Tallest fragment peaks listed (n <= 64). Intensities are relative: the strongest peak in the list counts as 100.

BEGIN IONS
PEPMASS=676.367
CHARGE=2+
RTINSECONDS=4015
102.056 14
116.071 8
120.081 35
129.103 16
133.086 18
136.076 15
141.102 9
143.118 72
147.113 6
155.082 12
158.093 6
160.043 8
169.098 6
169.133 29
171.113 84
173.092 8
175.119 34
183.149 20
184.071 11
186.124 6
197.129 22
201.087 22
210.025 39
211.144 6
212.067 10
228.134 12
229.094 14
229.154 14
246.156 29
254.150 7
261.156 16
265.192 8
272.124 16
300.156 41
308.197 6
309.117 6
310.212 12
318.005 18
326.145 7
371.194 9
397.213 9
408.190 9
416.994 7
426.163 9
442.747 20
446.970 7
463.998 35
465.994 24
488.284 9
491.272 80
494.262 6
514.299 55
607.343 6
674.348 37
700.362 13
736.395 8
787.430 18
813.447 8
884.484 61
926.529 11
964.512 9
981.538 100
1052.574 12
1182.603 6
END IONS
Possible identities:
* VAEAPPIGELEAR: 99%
Mods: none
Chemical formula: C59H98N16O20
Monoisotopic mass: 1350.7143 Da
Intensity explained: 58%
Backbone bonds with an ion: 9 of 12
Explained peaks: y(1) (175.119), y(2) (246.156), y(4) (488.284), y(6) (674.348), y(7) (787.430), y(8) (884.484), y(8)^2 (442.747), y(9) (981.538), y(9)^2 (491.272), y(10) (1052.574), b(2) (171.113), b(3) (300.156), b(4) (371.194), y(1)-NH3 (158.093), y(9)-NH3 (964.512), a(2) (143.118), int AP-CO (141.102), int AP (169.098), int AE-CO (173.092), int PI-CO (183.149), int AE (201.087), int PI (211.144), int AEA (272.124), int PPI (308.197), int PPIGE (494.262), int PPIGEL (607.343), immonium E (102.056)

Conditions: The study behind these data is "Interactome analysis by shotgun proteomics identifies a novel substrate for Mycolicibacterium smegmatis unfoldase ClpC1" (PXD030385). This sample is of Mycolicibacterium smegmatis MC2 155 origin. The sample: strain: MC2155; treatment: anti-FLAG co-immunoprecipitation. Proteins were cut into peptides with trypsin. The peptides were measured on Q Exactive.